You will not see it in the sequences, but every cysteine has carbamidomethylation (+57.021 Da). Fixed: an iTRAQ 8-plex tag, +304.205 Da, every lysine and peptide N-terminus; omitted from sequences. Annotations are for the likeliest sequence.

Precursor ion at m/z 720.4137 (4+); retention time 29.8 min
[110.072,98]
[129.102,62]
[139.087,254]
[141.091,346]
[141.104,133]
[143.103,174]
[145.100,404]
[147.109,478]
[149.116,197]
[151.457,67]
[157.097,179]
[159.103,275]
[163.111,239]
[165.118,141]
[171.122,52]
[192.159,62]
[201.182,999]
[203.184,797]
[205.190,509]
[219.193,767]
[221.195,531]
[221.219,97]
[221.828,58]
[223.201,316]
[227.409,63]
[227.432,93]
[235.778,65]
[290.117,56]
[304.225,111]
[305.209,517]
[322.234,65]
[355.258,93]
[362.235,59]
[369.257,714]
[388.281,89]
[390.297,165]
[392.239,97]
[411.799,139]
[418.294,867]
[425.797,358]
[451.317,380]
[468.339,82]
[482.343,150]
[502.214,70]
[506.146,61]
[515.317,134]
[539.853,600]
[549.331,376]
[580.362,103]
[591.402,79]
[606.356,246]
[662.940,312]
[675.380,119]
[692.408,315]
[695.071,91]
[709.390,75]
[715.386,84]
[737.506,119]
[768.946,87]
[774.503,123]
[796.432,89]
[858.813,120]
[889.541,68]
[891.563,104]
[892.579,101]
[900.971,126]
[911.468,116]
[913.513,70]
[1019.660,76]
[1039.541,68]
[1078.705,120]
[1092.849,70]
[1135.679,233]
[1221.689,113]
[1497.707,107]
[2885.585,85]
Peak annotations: y1 = 451.317 | y2 = 580.362 | y3 = 709.390 | y4 = 796.432 | y5 = 911.468 | y11^2+ = 900.971 | b1 = 737.506 | b1^2+ = 369.257 | b2^2+ = 425.797 | b3^2+ = 482.343 | b4 = 1078.705 | b4^2+ = 539.853 | b11^3+ = 695.071 | whole tag = 305.209
Proposed sequence: KLLDGPSTDKDSEEK
Estimated confidence: 99%
Alternative assignments: none
Mods: only the fixed ones
Calculated monoisotopic mass: 2877.6370 Da
Error: -3.9 ppm
Matched intensity: 22%
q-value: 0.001
Neutral mass: 2877.626 Da

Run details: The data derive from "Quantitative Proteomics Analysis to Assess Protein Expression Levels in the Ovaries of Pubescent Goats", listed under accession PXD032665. Origin (species): Capra hircus. Experimental condition: strain: Anhui white goat; material: ovary; itraq mix: prepubertal and pubertal ovaries. The digest was prepared with trypsin. The instrument in this experiment was Q Exactive HF.